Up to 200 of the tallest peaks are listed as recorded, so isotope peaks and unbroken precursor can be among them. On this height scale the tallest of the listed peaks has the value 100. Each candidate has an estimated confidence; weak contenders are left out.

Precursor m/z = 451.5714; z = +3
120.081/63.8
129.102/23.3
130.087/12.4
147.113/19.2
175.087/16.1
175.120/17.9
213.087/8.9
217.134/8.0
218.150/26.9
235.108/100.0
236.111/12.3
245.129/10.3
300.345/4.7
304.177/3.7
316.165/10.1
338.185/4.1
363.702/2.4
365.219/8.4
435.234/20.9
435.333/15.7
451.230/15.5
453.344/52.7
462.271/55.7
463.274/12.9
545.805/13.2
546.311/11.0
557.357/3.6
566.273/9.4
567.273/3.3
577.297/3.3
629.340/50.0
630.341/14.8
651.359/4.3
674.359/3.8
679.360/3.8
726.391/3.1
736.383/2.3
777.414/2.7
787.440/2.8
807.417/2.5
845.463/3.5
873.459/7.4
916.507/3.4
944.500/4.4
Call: DFFRLPDPFAK (99%)
Modifications: none | Chemical formula: C66H93N15O16 | Theoretical neutral mass: 1351.6925 Da | Error: -0.1 ppm | Explained intensity: 63% | Cleavages seen: 8 of 10 | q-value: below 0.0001
Labelled peaks: 120.081 [Imm-F] | 129.102 [y(1)-18] | 130.087 [y(1)-17] | 147.113 [y(1)] | 213.087 [int PD] | 217.134 [int PF-28] | 218.150 [y(2)] | 235.108 [a(2)] | 236.111 [a(2) isotope] | 245.129 [int PF] | 304.177 [int FR] | 316.165 [int PFA] | 365.219 [y(3)] | 462.271 [y(4)] | 463.274 [y(4) isotope] | 545.805 [y(9)^2] | 546.311 [y(9)^2 isotope] | 566.273 [b(4)] | 567.273 [b(4) isotope] | 577.297 [y(5)] | 651.359 [a(5)] | 674.359 [y(6)] | 679.360 [b(5)] | 787.440 [y(7)]

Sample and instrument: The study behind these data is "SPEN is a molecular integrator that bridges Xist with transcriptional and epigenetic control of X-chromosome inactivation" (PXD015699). Source species: Mus musculus. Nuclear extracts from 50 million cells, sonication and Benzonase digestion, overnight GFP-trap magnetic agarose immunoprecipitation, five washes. Conditions of this sample: material: nuclear extract; extract: GFP-trap immunoprecipitate. Digestion: trypsin. Acquisition: HCD on Q Exactive HF-X.